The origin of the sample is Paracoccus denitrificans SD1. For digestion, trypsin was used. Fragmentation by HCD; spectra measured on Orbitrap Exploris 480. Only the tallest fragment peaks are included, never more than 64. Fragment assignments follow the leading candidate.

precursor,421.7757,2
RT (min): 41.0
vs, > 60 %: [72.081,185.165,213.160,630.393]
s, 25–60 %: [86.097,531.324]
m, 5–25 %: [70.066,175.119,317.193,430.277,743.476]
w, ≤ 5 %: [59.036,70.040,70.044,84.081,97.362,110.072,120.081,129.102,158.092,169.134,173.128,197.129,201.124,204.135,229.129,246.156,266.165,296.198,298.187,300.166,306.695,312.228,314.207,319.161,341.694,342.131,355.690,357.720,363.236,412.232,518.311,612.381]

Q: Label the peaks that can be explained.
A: y1 at 175.119; y2 at 246.156; y3 at 317.193; y4 at 430.277; y5 at 531.324; y5^2+ at 266.165; y6 at 630.393; y7 at 743.476; b2 at 213.160; b3 at 312.228; y1-NH3 at 158.092; y2-NH3 at 229.129; y3-NH3 at 300.166; y6-H2O at 612.381; y6-H2O^2+ at 306.695; y7-H2O^2+ at 363.236; a2 at 185.165; int(VT-CO) at 173.128; int(VT) at 201.124; int(LVT-H2O) at 296.198; int(LVT) at 314.207; imm(V) at 72.081; imm(L/I) at 86.097

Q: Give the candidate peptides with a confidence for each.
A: VLVTLAAR (confidence 99%)

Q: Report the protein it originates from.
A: HTH-type transcriptional regulator BhcR (bhcR, A1B8Z4), residues 64 to 71.

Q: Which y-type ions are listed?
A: y1, y2, y3, y4, y5, y6 and y7.